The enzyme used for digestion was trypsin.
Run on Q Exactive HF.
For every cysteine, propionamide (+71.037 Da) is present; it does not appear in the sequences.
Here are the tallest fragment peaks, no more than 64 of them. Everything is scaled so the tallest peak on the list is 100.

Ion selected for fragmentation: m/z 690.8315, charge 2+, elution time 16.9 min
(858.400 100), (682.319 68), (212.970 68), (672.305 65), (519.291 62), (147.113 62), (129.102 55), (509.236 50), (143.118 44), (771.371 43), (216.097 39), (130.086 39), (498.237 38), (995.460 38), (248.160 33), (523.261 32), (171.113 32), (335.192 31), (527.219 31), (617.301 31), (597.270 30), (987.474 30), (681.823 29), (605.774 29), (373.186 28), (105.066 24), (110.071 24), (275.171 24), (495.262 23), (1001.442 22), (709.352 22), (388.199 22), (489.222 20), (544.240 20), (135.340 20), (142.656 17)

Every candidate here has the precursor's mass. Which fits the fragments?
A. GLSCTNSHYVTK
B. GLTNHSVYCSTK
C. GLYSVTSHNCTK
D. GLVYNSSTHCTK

B
b and y ion matches: 4 for A, 12 for B, 4 for C and 4 for D.

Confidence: 99%
Labelled peaks:
| m/z | ion |
|---|---|
| 110.071 | immonium H |
| 129.102 | y1-H2O+ |
| 130.086 | y1-NH3+ |
| 143.118 | a2+ |
| 147.113 | y1+ |
| 171.113 | b2+ |
| 216.097 | TN internal |
| 248.160 | y2+ |
| 335.192 | y3+ |
| 489.222 | y8-H2O++ |
| 498.237 | y8++ |
| 509.236 | y4+ |
| 523.261 | b5+ |
| 597.270 | y10-NH3++ |
| 605.774 | y10++ |
| 672.305 | y5+ |
| 681.823 | p-H2O++ |
| 682.319 | p-NH3++ |
| 771.371 | y6+ |
| 858.400 | y7+ |
| 995.460 | y8+ |